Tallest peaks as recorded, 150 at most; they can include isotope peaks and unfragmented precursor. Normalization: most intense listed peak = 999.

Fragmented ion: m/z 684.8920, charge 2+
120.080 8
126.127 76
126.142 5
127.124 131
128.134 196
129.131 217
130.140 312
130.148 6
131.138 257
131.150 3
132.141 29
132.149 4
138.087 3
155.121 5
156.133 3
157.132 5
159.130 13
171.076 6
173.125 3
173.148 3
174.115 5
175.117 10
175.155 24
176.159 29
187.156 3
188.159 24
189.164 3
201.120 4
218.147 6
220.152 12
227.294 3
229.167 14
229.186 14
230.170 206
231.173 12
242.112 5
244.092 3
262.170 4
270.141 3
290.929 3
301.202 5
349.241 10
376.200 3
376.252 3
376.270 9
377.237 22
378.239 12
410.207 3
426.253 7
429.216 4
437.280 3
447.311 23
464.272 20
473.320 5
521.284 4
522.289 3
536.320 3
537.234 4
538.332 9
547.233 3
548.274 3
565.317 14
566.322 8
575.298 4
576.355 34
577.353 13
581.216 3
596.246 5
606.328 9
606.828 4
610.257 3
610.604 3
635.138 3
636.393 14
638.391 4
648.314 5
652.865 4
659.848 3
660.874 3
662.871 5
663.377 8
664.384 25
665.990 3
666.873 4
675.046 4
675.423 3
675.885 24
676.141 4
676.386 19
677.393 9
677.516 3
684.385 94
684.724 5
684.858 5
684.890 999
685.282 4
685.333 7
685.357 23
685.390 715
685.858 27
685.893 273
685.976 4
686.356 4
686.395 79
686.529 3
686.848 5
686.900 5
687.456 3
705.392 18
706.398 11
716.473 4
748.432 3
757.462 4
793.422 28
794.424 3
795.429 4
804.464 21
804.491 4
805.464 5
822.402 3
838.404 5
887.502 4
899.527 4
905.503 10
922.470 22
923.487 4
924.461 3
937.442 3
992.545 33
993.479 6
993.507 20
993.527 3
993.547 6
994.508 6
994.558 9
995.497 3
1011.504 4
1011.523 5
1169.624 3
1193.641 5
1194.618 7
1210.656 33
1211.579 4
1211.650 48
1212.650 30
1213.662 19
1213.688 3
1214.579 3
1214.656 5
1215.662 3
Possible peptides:
  [TMT6plex]-FSTVEEAK[TMT6plex], probability 99%
Modified residues: a TMT 6/10/11-plex tag on the N-terminus and a TMT 6/10/11-plex tag on K8
Elemental formula: C56[13C]8H103N11[15N]2O19
Monoisotopic mass: 1367.7702 Da
Precursor error: -0.6 ppm
Bond coverage: 7 of 7
Observed mass: 1367.769 Da
Order not shown by the fragments: none
Assigned peaks:
y1: 376.270
y2: 447.311
y3: 576.355
y4: 705.392
y5: 804.464
y6: 905.503
y7: 992.545
b1: 377.237
b2: 464.272
b3: 565.317
b4: 664.384
b5: 793.422
b6: 922.470
b7: 993.507
y6-H2O: 887.502
a1: 349.241
a4: 636.393
precursor-H2O 2+: 675.885
precursor 2+: 684.890
F immonium: 120.080
intact tag: 230.170
reporter: 126.127
reporter: 127.124
reporter: 128.134
reporter: 129.131
reporter: 130.140
reporter: 130.148
reporter: 131.138
reporter: 131.150
reporter isotope: 132.141
intact tag isotope: 231.173
b1 isotope: 378.239
b3 isotope: 566.322
y3 isotope: 577.353
precursor-H2O 2+ isotope: 676.386
y4 isotope: 706.398
b5 isotope: 794.424
y5 isotope: 805.464
b7 isotope: 994.508

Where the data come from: The sample: organism: Haematococcus pluvialis; material: extracellular vesicles from culture medium; treatment: high light (350 µmol/m2/s) and sodium acetate (45 mM) stress; extract: exosome protein extraction kit, tryptic peptides; method: TMT labelling, HPLC fractionation, LC-MS/MS. Proteolysis: trypsin.